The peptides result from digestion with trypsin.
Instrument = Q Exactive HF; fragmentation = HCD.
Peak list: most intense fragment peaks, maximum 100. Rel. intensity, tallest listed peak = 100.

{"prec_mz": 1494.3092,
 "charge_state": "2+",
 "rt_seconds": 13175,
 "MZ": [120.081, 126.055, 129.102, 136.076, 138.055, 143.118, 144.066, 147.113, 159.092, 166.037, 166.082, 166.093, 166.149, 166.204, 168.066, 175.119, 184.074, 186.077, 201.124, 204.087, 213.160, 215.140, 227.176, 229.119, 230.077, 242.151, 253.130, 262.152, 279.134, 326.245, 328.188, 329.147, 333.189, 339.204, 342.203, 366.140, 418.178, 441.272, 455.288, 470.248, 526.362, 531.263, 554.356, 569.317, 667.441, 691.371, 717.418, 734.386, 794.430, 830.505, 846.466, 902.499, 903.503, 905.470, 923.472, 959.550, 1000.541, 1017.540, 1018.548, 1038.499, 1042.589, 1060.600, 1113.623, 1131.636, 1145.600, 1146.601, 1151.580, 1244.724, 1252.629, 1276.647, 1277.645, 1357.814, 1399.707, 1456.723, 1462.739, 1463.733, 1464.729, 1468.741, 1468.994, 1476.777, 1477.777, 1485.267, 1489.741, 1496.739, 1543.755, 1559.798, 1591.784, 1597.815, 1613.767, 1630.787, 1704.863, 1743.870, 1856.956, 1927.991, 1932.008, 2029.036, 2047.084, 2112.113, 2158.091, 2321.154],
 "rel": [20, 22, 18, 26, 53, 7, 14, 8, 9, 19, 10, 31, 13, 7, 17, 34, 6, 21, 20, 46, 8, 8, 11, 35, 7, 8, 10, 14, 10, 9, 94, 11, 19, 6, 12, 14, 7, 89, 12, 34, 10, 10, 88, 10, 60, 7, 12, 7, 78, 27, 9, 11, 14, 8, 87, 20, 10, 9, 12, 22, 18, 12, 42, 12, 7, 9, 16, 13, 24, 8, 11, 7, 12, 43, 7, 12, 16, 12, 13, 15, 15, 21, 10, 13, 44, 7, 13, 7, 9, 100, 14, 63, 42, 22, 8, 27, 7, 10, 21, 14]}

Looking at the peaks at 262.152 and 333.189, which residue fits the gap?
Taking the difference yields 71.037, in agreement with alanine (A), residue mass 71.037.

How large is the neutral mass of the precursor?
2986.604 Da. Working: subtract the proton mass 1.00728 from the m/z, then multiply by 2.

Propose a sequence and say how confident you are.
DLVILLYETALLSSGFTLDEPQVHASR, 99%

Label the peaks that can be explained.
120.081 (immonium F), 136.076 (immonium Y), 175.119 (y1), 201.124 (a2), 213.160 (LV internal), 215.140 (TL internal), 227.176 (IL internal), 229.119 (b2), 262.152 (y2), 326.245 (LVI internal), 328.188 (b3), 333.189 (y3), 441.272 (b4), 470.248 (y4), 526.362 (a5), 554.356 (b5), 569.317 (y5), 667.441 (b6), 794.430 (y7), 830.505 (b7), 923.472 (y8), 959.550 (b8), 1038.499 (y9), 1042.589 (b9-18), 1060.600 (b9), 1113.623 (b10-18), 1131.636 (b10), 1151.580 (y10), 1244.724 (b11), 1252.629 (y11), 1357.814 (b12), 1399.707 (y12), 1456.723 (y13), 1543.755 (y14), 1613.767 (y15-17), 1630.787 (y15), 1743.870 (y16), 1856.956 (y17), 1927.991 (y18), 2029.036 (y19), 2158.091 (y20), 2321.154 (y21)